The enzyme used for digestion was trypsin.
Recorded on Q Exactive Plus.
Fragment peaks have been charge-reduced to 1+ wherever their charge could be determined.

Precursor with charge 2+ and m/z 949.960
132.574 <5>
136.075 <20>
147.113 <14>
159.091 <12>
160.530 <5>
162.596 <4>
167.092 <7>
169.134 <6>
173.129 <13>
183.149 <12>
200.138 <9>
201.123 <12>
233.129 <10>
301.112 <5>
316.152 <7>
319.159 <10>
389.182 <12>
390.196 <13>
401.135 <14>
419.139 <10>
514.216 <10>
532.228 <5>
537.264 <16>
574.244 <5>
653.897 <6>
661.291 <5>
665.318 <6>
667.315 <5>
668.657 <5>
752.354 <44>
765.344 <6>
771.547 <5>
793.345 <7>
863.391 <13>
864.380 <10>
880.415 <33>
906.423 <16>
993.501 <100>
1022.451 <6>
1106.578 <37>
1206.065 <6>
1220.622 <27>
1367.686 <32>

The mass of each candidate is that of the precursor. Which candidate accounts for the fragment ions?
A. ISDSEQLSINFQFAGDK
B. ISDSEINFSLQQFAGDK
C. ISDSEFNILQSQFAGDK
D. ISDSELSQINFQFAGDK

C
Matched ions (b and y): 9 for A, 11 for B, 16 for C and 9 for D.

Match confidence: 99%
Fragment ions: 147.113 is y1 | 319.159 is y3 | 390.196 is y4 | 537.264 is y5 | 665.318 is y6 | 752.354 is y7 | 880.415 is y8 | 993.501 is y9 | 1106.578 is y10 | 1220.622 is y11 | 1367.686 is y12 | 201.123 is b2 | 316.152 is b3 | 532.228 is b5 | 793.345 is b7 | 906.423 is b8 | 863.391 is y8-NH3 | 514.216 is b5-H2O | 661.291 is b6-H2O | 173.129 is a2 | 765.344 is a7 | 419.139 is internal SDSE